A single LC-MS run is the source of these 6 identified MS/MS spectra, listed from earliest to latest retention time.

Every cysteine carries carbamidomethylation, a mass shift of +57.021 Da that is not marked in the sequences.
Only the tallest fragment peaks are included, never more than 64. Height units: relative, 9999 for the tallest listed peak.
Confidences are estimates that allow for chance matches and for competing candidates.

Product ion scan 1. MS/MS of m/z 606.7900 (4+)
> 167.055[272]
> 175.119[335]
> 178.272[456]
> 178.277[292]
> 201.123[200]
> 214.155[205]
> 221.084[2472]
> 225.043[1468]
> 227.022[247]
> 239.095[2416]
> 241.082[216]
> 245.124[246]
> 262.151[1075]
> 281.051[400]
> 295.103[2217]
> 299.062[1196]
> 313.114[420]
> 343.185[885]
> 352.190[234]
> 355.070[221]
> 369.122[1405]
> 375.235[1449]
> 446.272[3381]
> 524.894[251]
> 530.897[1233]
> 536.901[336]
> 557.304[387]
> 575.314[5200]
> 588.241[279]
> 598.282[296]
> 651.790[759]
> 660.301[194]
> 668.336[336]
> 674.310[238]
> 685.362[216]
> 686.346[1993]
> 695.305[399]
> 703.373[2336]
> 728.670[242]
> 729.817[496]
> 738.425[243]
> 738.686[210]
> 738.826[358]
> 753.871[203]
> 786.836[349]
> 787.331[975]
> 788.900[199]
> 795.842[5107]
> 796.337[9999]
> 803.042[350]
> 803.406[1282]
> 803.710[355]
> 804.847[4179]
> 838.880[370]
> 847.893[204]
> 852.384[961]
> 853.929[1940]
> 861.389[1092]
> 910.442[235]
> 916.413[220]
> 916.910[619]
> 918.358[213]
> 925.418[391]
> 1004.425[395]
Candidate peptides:
#1 [Gln->pyro-Glu]-QINEHSQDRVESSDIQEALSR, probability 0.90
Fragment assignments:
b14-NH3^2 796.34
y5 575.31
b14-H2O^2 795.84
b14^2 804.85
y4 446.27
y6 703.37
y6-NH3 686.35
y3 375.24
b15^2 861.39
y2 262.15
b15-H2O^2 852.38
y6-H2O^2 343.19
b11-NH3^2 651.79
b16-NH3^2 916.91
b12-NH3^2 695.31
b16^2 925.42
y5-H2O 557.30
b13-NH3^2 738.83
b14^3 536.90
y1 175.12
b5-NH3 588.24
y2-NH3 245.12
y16^2 910.44
y6^2 352.19
b16-H2O^2 916.41
y6-H2O 685.36
b8-NH3 918.36
internal LS 201.12
b11^2 660.30

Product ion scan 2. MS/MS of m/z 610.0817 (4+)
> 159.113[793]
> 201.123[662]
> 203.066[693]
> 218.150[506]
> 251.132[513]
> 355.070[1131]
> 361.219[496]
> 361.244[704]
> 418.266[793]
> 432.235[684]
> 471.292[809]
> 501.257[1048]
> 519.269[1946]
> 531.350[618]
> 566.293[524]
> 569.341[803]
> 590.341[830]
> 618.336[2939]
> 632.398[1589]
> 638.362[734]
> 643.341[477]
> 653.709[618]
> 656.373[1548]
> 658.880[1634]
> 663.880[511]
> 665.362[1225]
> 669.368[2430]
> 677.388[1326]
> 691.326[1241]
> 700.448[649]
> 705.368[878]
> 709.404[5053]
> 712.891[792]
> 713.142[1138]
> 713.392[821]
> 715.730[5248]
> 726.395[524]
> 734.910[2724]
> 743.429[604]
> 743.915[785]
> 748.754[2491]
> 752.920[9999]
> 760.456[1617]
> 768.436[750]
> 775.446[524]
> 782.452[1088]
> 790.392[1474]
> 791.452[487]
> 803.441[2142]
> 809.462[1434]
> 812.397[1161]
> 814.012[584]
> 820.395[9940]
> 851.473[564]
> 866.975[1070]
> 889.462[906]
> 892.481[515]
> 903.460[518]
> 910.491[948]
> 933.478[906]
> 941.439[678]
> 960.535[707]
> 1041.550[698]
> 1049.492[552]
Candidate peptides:
#1 RQFSVSDLSTTRVPNSSTITLK, probability 0.90
Fragment assignments:
y14^2 752.92
b7 820.40
y13^2 709.40
b5 618.34
y19^3 669.37
b4 519.27
y12^2 658.88
y15^2 809.46
y16^2 866.98
b4-H2O 501.26
y17^2 910.49
b8 933.48
b6 705.37
a5 590.34
y14-H2O^2 743.92
y9 960.54
y3 361.24
internal SD 203.07
b3 432.24
internal LS 201.12
b4-H2O^2 251.13
Another precursor seems to contribute: SVLHEVM[Oxidation]EQQTISIAK, charge 3, m/z 610.32; its peaks: y2 218.15, y4 418.27, y5 531.35, b5 566.29, y6 632.40, b6 665.36, y7 760.46, b7 812.40, b8 941.44

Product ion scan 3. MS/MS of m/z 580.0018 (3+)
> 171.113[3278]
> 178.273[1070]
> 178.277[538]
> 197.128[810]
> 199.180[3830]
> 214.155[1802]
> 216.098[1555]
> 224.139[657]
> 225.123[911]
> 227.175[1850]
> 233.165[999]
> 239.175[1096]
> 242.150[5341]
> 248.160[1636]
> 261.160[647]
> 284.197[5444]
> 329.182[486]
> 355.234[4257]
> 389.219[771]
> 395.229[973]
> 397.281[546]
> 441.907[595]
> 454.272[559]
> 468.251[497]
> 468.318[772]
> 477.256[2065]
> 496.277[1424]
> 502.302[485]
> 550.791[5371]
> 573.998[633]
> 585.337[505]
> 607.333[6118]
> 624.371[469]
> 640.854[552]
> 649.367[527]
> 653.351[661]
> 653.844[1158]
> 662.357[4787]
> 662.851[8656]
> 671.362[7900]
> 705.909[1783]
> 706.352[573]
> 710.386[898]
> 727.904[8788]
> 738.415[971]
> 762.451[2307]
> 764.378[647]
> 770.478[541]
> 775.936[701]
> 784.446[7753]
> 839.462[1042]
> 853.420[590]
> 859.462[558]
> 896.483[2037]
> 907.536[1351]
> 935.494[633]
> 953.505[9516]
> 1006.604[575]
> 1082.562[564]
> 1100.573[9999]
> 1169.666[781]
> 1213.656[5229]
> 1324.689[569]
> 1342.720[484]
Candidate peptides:
#1 GILLQLFGGTNKTFTK, probability 0.99
Fragment assignments:
y10 1100.57
y9 953.51
y13^2 727.90
y12-NH3^2 662.85
y12^2 671.36
y14^2 784.45
y11^2 607.33
b3 284.20
y10^2 550.79
internal LQ 242.15
y11 1213.66
y12-H2O^2 662.36
internal LLQ 355.23
internal IL-CO 199.18
b2 171.11
y9^2 477.26
y8 896.48
internal IL 227.18
internal LQ-CO 214.16
y2 248.16
internal TN 216.10
y4 496.28
y7 839.46
internal LF-CO 233.17
y3 395.23
y6 738.42
internal ILLQ 468.32
internal QLF 389.22
y14-NH3^2 775.94
internal LF 261.16
prec-H2O^3 574.00
y9-H2O 935.49
y12-NH3 1324.69
y10-H2O 1082.56
b4 397.28
y9-H2O^2 468.25
internal LQLF 502.30
y5 624.37

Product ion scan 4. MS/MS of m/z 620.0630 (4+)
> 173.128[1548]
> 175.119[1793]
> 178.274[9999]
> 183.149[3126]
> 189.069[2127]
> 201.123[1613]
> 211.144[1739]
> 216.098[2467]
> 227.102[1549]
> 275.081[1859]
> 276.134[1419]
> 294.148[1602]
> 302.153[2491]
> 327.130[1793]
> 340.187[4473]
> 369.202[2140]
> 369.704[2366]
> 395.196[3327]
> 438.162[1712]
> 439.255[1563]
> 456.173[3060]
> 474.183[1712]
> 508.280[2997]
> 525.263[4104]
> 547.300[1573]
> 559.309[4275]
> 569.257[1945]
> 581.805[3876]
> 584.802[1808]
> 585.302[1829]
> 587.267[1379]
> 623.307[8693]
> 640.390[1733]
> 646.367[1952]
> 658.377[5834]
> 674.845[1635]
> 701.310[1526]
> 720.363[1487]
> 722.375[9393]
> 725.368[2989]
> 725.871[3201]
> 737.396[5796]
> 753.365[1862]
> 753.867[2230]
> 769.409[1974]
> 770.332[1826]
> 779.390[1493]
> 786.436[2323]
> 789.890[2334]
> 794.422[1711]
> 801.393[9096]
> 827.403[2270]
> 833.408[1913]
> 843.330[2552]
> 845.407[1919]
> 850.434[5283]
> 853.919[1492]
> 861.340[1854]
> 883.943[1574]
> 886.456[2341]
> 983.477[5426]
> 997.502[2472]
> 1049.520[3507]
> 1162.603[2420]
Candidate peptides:
#1 MGIPLSTAQETWLYMDHSIKR, probability 0.99
Fragment assignments:
y16^2 983.48
y8^2 525.26
y9^2 581.81
y8 1049.52
y11^2+i 725.87
y11^2 725.37
b3 302.15
y9 1162.60
y7 886.46
y12^2 789.89
y6-H2O^2 369.20
b2 189.07
y13-NH3^2 845.41
y1 175.12
y5 640.39
y10^2 674.85
y13^2 853.92
Another precursor seems to contribute: ENTELNCFQVDLTM[Oxidation]K, charge 3, m/z 619.95; its peaks: y2 294.15, y3 395.20, b4 474.18, y4 508.28, b5 587.27, y5 623.31, b6 701.31, y6 722.38, y7 850.43, b7 861.34, y8 997.50

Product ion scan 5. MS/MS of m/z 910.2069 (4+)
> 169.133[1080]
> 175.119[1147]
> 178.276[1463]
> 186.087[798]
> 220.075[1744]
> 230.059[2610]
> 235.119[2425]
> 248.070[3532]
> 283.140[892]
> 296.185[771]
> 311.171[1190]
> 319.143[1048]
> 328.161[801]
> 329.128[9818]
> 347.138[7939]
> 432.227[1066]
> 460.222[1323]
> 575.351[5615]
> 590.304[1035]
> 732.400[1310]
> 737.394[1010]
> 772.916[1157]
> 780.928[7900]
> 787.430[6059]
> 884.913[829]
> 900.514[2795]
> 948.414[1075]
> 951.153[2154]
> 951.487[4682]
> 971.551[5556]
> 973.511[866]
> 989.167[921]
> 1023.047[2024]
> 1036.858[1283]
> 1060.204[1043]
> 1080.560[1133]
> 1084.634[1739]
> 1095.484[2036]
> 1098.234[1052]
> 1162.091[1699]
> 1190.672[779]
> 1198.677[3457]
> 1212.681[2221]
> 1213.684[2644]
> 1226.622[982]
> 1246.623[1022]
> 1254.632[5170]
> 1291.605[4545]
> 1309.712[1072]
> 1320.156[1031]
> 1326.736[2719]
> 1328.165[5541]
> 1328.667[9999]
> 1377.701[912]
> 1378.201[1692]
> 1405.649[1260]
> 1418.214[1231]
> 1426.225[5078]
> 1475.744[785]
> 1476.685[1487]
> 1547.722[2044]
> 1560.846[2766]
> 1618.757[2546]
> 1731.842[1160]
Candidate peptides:
#1 CSVIAAANPVFGQYDVNRDPHQNIALPDSLLSR, probability 0.99
Fragment assignments:
y23^2+i 1328.67
b3-H2O 329.13
b3 347.14
y14^2 780.93
y7 787.43
y5 575.35
y9 971.55
y23^2 1328.17
y22^2 1254.63
b2 248.07
y11 1198.68
y8 900.51
y14 1560.85
y12 1326.74
b2-H2O 230.06
internal PH 235.12
y18^2 1023.05
a2 220.08
y10 1084.63
y20^2 1162.09
y24^2+i 1378.20
b4 460.22
y13^2 732.40
internal NPV 311.17
y1 175.12
y19^2 1080.56
y12-NH3 1309.71
a4 432.23
a3 319.14
y29^3 1060.20
internal PHQNI 590.30
y26^3 989.17
y24^2 1377.70
internal ANP 283.14
y17^2 973.51
internal AAAN 328.16
internal AN 186.09

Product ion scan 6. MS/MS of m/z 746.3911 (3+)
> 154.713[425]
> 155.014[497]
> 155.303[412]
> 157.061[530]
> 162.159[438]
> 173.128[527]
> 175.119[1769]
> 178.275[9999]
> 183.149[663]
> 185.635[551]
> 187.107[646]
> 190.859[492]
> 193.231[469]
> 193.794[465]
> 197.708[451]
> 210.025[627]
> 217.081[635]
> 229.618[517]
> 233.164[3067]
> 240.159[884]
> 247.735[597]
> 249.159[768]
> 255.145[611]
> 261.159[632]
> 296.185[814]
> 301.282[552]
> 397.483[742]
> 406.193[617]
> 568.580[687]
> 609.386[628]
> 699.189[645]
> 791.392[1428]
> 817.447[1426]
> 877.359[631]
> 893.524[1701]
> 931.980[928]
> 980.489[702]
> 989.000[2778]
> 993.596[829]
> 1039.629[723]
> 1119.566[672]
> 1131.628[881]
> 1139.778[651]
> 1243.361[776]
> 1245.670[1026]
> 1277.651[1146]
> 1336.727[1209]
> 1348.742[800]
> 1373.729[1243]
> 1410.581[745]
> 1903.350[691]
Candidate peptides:
#1 FLNDNFLQNHTFPFTILR, probability 0.90
Fragment assignments:
a2 233.16
y16^2 989.00
y1 175.12
y7 893.52
y13^2 817.45
y11 1373.73
y10 1245.67
y15^2 931.98
y9 1131.63
y16-NH3^2 980.49
b2 261.16

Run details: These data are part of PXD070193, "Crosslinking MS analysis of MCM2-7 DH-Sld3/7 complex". Species sampled: Saccharomyces cerevisiae. Sample conditions: run type: fraction series; material: purified MCM2-7 double hexamer-Sld3/Sld7 protein complex; treatment: BS3 crosslinking; dose: 5 mM BS3; extract: tryptic peptides, size exclusion enriched crosslinked peptides; fraction: SEC fraction 9. Proteins were digested with trypsin. Measurements were performed with Orbitrap Fusion Lumos as the instrument.